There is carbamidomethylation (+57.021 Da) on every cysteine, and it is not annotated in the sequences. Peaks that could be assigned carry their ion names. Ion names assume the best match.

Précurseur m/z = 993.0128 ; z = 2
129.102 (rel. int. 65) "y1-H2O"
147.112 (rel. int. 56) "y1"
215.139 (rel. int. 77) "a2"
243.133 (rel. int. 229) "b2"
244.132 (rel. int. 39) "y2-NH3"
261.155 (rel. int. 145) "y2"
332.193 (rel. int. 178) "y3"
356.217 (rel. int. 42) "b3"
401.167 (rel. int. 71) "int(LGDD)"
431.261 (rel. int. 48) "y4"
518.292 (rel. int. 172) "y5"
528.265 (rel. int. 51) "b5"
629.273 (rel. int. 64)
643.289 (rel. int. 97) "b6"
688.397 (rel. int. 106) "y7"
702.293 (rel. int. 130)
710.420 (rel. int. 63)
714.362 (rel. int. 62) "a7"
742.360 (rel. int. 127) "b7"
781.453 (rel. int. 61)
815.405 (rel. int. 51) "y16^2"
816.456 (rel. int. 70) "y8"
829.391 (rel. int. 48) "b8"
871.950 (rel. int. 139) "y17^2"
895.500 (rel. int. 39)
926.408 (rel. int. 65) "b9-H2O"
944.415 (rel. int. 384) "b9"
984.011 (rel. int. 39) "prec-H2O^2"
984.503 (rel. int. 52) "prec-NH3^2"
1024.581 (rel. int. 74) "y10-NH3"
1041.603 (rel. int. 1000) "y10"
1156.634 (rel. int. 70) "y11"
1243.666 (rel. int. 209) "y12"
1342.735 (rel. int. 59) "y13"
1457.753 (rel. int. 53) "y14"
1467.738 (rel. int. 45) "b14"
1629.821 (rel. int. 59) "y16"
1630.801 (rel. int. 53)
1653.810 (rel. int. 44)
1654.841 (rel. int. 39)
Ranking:
1. IELGDDVSDPKQGISVANK, probability 50%
2. LELGDDVSDPKQGISVANK, probability 50%
The I/L forms fit the peaks equally well.

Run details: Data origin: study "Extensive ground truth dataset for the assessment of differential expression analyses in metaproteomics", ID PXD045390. Enzymatic digestion was performed using trypsin. The fragmentation method was HCD, and the measurements were made on Orbitrap Exploris 480.